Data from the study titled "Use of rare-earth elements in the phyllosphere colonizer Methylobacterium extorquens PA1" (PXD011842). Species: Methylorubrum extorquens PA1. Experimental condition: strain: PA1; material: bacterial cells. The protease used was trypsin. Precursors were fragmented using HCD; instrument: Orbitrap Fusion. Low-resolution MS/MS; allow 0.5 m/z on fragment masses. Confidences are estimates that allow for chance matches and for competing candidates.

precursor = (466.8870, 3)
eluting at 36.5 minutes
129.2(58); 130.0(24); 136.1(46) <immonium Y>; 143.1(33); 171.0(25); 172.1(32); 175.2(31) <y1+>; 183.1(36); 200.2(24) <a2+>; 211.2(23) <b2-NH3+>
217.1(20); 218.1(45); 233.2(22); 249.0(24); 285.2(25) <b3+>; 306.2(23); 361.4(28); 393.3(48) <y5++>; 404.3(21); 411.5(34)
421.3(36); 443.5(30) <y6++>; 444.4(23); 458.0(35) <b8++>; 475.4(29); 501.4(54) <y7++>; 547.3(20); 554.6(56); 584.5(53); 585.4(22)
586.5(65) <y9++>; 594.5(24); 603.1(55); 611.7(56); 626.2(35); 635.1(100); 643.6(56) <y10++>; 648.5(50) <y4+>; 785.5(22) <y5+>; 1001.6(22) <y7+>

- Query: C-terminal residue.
  Arginine, symbol R.

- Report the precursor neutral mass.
  1397.639 Da, where the mass equals 3 times (m/z − 1.00728).

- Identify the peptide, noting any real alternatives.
  #1 INGLDTHYM(ox)YR	0.99

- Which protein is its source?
  CoA ester lyase (mclA, P71503), residues 77 to 87.

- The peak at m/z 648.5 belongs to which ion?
  m/z 648.5, ion y4+, the last 4 residues (YMYR), charge 1+.

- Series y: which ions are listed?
  y1, y4, y5, y6, y7, y9 and y10.

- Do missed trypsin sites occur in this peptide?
  It has none.